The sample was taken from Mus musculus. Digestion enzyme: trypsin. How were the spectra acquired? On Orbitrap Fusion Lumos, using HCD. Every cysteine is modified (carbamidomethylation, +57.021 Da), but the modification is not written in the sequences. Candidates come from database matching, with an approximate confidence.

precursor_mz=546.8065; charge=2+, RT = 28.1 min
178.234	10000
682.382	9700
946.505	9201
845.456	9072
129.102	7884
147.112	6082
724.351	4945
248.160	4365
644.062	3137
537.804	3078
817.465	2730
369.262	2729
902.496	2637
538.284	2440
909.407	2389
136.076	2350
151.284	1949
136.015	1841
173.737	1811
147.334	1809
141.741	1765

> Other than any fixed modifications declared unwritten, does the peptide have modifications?
No, none to report.

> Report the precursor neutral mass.
Applying (m/z − 1.00728) × 2 yields 1091.598 Da.

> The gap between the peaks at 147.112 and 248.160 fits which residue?
Observed 101.048, residue mass 101.048, matched to threonine (T).

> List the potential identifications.
* VLRPSEYTK (prob. 95%)

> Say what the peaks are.
682.38: b6, 946.51: b8, 845.46: b7, 129.10: y1-H2O, 147.11: y1, 724.35: y6, 248.16: y2, 537.80: prec-H2O^2+, 369.26: b3, 538.28: prec-NH3^2+, 136.08: Imm-Y